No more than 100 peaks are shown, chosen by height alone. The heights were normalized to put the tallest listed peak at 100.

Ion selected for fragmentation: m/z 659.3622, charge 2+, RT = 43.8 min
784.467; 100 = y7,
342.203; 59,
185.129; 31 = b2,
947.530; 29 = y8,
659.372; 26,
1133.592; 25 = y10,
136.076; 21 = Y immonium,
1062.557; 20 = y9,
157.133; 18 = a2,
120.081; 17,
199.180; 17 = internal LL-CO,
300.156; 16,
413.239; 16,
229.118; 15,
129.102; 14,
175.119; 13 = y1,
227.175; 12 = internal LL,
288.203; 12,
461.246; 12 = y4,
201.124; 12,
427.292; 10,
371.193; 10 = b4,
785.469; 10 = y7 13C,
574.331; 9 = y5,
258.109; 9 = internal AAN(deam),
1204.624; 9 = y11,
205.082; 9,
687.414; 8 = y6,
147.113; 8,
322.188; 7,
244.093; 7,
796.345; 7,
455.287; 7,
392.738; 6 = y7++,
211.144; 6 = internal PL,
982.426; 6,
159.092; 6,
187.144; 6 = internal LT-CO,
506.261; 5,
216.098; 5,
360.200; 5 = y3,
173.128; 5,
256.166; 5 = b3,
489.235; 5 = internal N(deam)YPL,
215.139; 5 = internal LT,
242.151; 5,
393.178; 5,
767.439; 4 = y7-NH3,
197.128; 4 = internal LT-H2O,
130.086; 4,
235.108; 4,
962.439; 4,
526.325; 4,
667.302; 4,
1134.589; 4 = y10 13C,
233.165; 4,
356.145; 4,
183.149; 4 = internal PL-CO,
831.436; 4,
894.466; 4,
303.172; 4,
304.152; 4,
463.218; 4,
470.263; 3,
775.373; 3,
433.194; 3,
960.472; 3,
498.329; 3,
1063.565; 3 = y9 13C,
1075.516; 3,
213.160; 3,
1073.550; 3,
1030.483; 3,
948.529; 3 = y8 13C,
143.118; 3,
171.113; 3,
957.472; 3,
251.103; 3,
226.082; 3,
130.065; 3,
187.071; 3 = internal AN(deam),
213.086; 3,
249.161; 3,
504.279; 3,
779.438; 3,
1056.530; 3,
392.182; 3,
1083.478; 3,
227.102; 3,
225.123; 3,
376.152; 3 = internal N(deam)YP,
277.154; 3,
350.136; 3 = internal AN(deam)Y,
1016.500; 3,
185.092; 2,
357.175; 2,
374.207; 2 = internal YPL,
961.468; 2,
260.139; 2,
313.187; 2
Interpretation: LAAN(deam)YPLLTGQR - 0.99
Mods: deamidation on N4; Monoisotopic mass: 1316.7089 Da; Precursor error: +0.8 ppm; Bond coverage: 10 of 11; Measured neutral mass: 1316.710 Da; Order not shown by the fragments: G10-Q11

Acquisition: Proteolytic enzyme: trypsin. Instrument of acquisition: Orbitrap Fusion Lumos.